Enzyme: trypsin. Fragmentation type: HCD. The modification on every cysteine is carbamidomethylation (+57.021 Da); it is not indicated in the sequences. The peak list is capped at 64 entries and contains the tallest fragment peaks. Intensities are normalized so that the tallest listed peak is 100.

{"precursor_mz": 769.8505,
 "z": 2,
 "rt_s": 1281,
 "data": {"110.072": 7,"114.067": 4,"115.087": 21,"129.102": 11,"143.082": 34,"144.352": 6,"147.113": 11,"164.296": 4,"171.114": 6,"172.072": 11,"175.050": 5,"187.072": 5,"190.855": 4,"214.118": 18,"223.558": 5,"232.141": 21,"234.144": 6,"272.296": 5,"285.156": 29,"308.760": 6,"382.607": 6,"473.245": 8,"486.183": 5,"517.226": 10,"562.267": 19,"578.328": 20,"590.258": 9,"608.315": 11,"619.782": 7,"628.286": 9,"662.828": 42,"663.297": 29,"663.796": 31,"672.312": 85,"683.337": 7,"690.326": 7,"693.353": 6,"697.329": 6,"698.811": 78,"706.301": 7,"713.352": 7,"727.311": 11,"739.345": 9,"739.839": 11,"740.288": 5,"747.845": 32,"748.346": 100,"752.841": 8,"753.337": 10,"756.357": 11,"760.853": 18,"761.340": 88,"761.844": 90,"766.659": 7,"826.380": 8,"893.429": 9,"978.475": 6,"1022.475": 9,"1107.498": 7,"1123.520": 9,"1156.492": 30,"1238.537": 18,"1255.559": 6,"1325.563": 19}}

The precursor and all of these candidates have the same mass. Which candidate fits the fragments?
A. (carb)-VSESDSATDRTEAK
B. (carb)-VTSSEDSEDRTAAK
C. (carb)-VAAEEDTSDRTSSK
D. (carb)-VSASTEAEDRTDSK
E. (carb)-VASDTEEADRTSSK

It's E: (carb)-VASDTEEADRTSSK. Ion matches (b and y): 4 for A, 3 for B, 10 for C, 6 for D and 16 for E.

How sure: confident, 99%
Matched peaks: 115.087 [a1], 129.102 [y1-H2O], 143.082 [b1], 147.113 [y1], 214.118 [b2], 234.144 [y2], 517.226 [b5], 562.267 [y10^2+], 578.328 [y5], 619.782 [y11^2+], 663.297 [y12^2+], 663.796 [y12^2+ iso1], 693.353 [y6], 698.811 [y13^2+], 760.853 [precursor-H2O^2+], 761.340 [precursor-NH3^2+], 761.844 [precursor-NH3^2+ iso1], 893.429 [y8], 1022.475 [y9], 1123.520 [y10], 1238.537 [y11], 1325.563 [y12]